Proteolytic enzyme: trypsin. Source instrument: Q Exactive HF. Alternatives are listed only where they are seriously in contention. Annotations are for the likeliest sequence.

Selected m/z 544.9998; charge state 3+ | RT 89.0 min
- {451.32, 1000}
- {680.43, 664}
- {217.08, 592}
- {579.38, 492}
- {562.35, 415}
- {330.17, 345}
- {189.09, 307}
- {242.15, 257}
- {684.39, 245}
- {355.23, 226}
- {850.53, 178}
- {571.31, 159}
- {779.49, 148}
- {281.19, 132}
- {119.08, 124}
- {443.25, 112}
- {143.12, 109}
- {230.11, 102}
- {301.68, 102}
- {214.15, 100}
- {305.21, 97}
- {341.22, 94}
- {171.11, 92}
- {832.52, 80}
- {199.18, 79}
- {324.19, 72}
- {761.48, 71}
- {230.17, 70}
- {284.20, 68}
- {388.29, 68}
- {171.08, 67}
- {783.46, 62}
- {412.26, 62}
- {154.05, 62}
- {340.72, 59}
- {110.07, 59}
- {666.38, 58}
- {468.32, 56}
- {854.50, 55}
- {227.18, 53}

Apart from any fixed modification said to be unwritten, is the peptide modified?
Yes, report a TMTpro tag on K12.

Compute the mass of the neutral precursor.
The value is 1631.978 Da, the product of (m/z − 1.00728) and 3.

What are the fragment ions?
143.12 -> int VA-CO, 171.11 -> int VA, 189.09 -> a_2, 199.18 -> int LI-CO, 214.15 -> int IQ-CO, 217.08 -> b_2, 227.18 -> int LI, 230.11 -> int TQ, 242.15 -> int IQ, 284.20 -> int LVA, 305.21 -> cleaved tag, 330.17 -> b_3, 340.72 -> y_3++, 341.22 -> int QLV, 355.23 -> int LIQ, 412.26 -> int QLVA, 443.25 -> b_4, 451.32 -> y_1, 468.32 -> int LIQL, 562.35 -> y_2-NH3, 571.31 -> b_5, 579.38 -> y_2, 666.38 -> b_6-H2O, 680.43 -> y_3, 684.39 -> b_6, 761.48 -> y_4-H2O, 779.49 -> y_4, 783.46 -> b_7, 832.52 -> y_5-H2O, 850.53 -> y_5, 854.50 -> b_8

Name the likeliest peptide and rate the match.
SELIQLVAVTQK[TMTpro] (very high)

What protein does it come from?
Exocyst complex component 7 (Exoc7, O54922), residues 509 to 520.

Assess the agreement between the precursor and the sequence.
A theoretical m/z of 545.0000 puts the error at -0.4 ppm.

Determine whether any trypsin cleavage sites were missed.
None.

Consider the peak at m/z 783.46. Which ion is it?
m/z 783.46 is assigned as b_7, that is, the first 7 residues (SELIQLV), charge 1+.